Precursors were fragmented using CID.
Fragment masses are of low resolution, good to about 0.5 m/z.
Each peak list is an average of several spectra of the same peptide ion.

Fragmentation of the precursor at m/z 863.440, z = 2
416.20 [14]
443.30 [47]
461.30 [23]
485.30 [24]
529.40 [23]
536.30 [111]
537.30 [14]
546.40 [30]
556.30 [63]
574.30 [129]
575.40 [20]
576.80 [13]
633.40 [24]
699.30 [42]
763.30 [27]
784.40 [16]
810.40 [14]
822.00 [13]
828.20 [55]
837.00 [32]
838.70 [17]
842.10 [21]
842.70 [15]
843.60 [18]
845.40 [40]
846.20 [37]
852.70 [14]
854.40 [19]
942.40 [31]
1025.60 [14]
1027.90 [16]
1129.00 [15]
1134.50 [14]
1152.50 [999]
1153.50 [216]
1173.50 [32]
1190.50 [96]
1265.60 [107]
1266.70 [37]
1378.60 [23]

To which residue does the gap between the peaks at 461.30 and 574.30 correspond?
Spacing 113.00 -> leucine or isoleucine (L/I), residue mass 113.08.

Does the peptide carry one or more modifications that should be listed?
No, there is none to report.

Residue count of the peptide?
The peptide has 14 residues.

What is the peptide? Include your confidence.
EAFLLPLNEYPEYK [0.99]

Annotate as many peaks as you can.
443.30 → b4-H2O
461.30 → b4
536.30 → y4
537.30 → y4 isotope
546.40 → a5
556.30 → b5-H2O
574.30 → b5
575.40 → b5 isotope
633.40 → y10²⁺
699.30 → y5
763.30 → y12²⁺
784.40 → b7
828.20 → y6
942.40 → y7
1134.50 → y9-H2O
1152.50 → y9
1153.50 → y9 isotope
1173.50 → b10-NH3
1190.50 → b10
1265.60 → y10
1266.70 → y10 isotope
1378.60 → y11

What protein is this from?
Probable actin-related protein 8 (SPAC664.02c, Q9US07), residues 226 to 239.

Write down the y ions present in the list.
y4, y5, y6, y7, y9, y10, y11 and y12.

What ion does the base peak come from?
At m/z 1152.50 the ion is y9, which denotes the last 9 residues (PLNEYPEYK), charge 1+.